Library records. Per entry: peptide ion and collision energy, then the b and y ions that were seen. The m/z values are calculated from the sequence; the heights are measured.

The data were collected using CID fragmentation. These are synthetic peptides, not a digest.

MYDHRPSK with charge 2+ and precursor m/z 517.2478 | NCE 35
234.145 [20] [y2]
244.153 [10] [y4++]
295.111 [130] [b2]
312.682 [330] [y5++]
331.198 [200] [y3]
352.153 [30] [b5++]
370.196 [220] [y6++]
410.138 [460] [b3]
444.195 [190] [b7++]
451.728 [180] [y7++]
487.299 [220] [y4]
547.197 [60] [b4]
624.358 [999] [y5]
703.298 [300] [b5]
739.385 [420] [y6]
887.383 [90] [b7]
902.448 [90] [y7]

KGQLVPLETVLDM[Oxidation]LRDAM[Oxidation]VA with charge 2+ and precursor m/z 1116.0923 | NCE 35
526.335 [500] [b5]
736.472 [45] [b7]
853.429 [45] [y15++]
855.485 [91] [b15++]
865.514 [136] [b8]
912.998 [227] [b16++]
938.443 [318] [y8]
948.517 [91] [b17++]
966.562 [91] [b9]
1022.034 [182] [b18++]
1023.534 [91] [y18++]
1052.045 [908] [y19++]
1053.470 [136] [y9]
1065.630 [91] [b10]
1071.568 [363] [b19++]
1166.554 [91] [y10]
1178.714 [91] [b11]
1265.623 [45] [y11]
1293.741 [409] [b12]
1366.671 [136] [y12]
1495.713 [45] [y13]
1705.850 [999] [y15]
1804.918 [45] [y16]

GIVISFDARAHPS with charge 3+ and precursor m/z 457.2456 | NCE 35
171.113 [50] [b2]
270.181 [50] [b3]
319.672 [40] [y6++]
383.265 [30] [b4]
450.720 [20] [y8++]
494.236 [190] [y9++]
550.778 [230] [y10++]
584.317 [20] [b11++]
600.312 [999] [y11++]
632.844 [20] [b12++]
656.854 [20] [y12++]

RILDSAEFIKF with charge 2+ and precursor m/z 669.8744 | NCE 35
294.181 [200] [y2]
328.690 [20] [b6++]
342.192 [10] [y5++]
383.277 [20] [b3]
407.265 [40] [y3]
466.745 [70] [b8++]
498.303 [460] [b4]
523.287 [20] [b9++]
554.334 [80] [y4]
585.336 [20] [b5]
587.335 [270] [b10++]
656.373 [30] [b6]
683.376 [110] [y5]
785.415 [260] [b7]
841.445 [160] [y7]
932.484 [410] [b8]
956.472 [10] [y8]
1045.568 [999] [b9]
1173.663 [40] [b10]

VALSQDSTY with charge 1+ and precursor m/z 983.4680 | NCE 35
284.197 [15] [b3]
371.229 [59] [b4]
485.188 [73] [y4]
499.287 [323] [b5]
613.246 [309] [y5]
614.314 [838] [b6]
700.278 [573] [y6]
701.346 [279] [b7]
802.394 [999] [b8]
813.362 [632] [y7]
884.400 [44] [y8]

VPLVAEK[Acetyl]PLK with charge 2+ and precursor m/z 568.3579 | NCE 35
197.128 [50] [b2]
310.213 [210] [b3]
357.250 [90] [y3]
409.281 [130] [b4]
470.297 [50] [y8++]
480.318 [60] [b5]
518.824 [999] [y9++]
527.355 [100] [y4]
609.361 [40] [b6]
656.398 [170] [y5]
727.435 [629] [y6]
779.466 [80] [b7]
826.503 [390] [y7]
939.587 [280] [y8]
989.603 [60] [b9]
1036.640 [40] [y9]

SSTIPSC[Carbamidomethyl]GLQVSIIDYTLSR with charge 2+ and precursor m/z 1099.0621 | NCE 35
476.283 [20] [y4]
639.346 [50] [y5]
754.373 [80] [y6]
812.922 [10] [y14++]
867.457 [80] [y7]
904.964 [999] [y16++]
961.506 [70] [y17++]
980.541 [30] [y8]
1031.483 [20] [b10]
1055.546 [10] [y19++]
1067.573 [200] [y9]
1130.551 [30] [b11]
1166.642 [60] [y10]
1294.700 [60] [y11]
1330.667 [20] [b13]
1407.784 [20] [y12]
1443.751 [20] [b14]
1464.806 [40] [y13]
1558.778 [20] [b15]
1624.836 [10] [y14]
1808.921 [160] [y16]

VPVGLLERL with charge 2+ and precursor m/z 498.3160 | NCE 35
197.128 [90] [b2]
288.203 [30] [y2]
296.197 [60] [b3]
353.218 [30] [b4]
400.255 [60] [y7++]
417.246 [90] [y3]
432.769 [140] [b8++]
448.782 [999] [y8++]
466.302 [60] [b5]
530.330 [120] [y4]
579.386 [40] [b6]
643.414 [60] [y5]
700.435 [320] [y6]
708.429 [10] [b7]
799.504 [200] [y7]
864.530 [20] [b8]
896.556 [40] [y8]

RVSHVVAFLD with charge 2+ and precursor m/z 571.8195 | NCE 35
247.129 [80] [y2]
290.172 [20] [b5++]
339.706 [70] [b6++]
375.224 [470] [b7++]
394.197 [40] [y3]
448.759 [999] [b8++]
465.234 [60] [y4]
480.268 [40] [b4]
493.769 [20] [y9++]
505.301 [579] [b9++]
564.303 [30] [y5]
579.336 [60] [b5]
663.371 [10] [y6]
678.405 [190] [b6]
749.442 [200] [b7]
800.430 [40] [y7]
896.510 [190] [b8]

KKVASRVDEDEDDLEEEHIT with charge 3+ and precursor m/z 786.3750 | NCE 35
370.208 [40] [y3]
442.769 [140] [b8++]
499.251 [60] [y4]
507.291 [40] [b9++]
564.804 [240] [b10++]
628.294 [100] [y5]
629.325 [160] [b11++]
686.839 [280] [b12++]
737.297 [519] [y12++]
744.352 [679] [b13++]
757.336 [100] [y6]
769.504 [40] [b7]
800.894 [180] [b14++]
865.416 [280] [b15++]
870.420 [120] [y7]
922.395 [40] [y15++]
929.937 [400] [b16++]
965.911 [20] [y16++]
985.447 [300] [y8]
994.458 [999] [b17++]
1001.430 [220] [y17++]
1050.964 [759] [y18++]
1062.988 [480] [b18++]
1100.474 [60] [y9]
1115.011 [859] [y19++]
1119.530 [40] [b19++]
1229.517 [80] [y10]
1344.544 [20] [y11]
1473.586 [60] [y12]